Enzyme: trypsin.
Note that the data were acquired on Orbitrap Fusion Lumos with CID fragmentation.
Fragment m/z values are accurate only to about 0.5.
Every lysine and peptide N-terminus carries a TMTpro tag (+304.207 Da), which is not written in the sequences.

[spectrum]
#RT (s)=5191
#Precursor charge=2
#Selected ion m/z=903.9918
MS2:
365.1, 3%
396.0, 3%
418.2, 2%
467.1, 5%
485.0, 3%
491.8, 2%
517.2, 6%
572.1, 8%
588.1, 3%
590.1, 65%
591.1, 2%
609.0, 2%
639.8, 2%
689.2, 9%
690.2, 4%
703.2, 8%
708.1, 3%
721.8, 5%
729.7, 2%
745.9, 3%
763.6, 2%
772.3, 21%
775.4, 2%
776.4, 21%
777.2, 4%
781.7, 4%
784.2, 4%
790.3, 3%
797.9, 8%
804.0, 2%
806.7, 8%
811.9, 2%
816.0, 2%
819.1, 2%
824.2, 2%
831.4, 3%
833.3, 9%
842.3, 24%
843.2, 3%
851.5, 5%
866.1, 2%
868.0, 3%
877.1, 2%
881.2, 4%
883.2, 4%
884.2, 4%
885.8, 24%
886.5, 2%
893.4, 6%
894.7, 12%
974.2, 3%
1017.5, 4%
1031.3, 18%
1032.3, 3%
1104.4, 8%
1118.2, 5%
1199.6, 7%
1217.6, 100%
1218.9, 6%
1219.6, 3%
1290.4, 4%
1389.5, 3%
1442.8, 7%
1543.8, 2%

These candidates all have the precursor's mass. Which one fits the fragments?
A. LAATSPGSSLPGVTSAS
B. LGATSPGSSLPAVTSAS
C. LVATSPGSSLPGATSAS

Pick C, LVATSPGSSLPGATSAS. Counting the matched b and y ions gives 5 for A, 6 for B and 20 for C.

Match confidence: 99%
Peak annotations: y4 at 365.1, y7 at 590.1, y8 at 703.2, y9 at 790.3, y10 at 877.1, y12 at 1031.3, y13 at 1118.2, y14 at 1219.6, y15 at 1290.4, y16 at 1389.5, b2 at 517.2, b3 at 588.1, b4 at 689.2, b5 at 776.4, b8 at 1017.5, b9 at 1104.4, b10 at 1217.6, b13 at 1442.8, b14 at 1543.8, y7-H2O at 572.1, y9-H2O at 772.3, b10-H2O at 1199.6, precursor-H2O++ at 894.7, y7 iso1 at 591.1, b4 iso1 at 690.2, y12 iso1 at 1032.3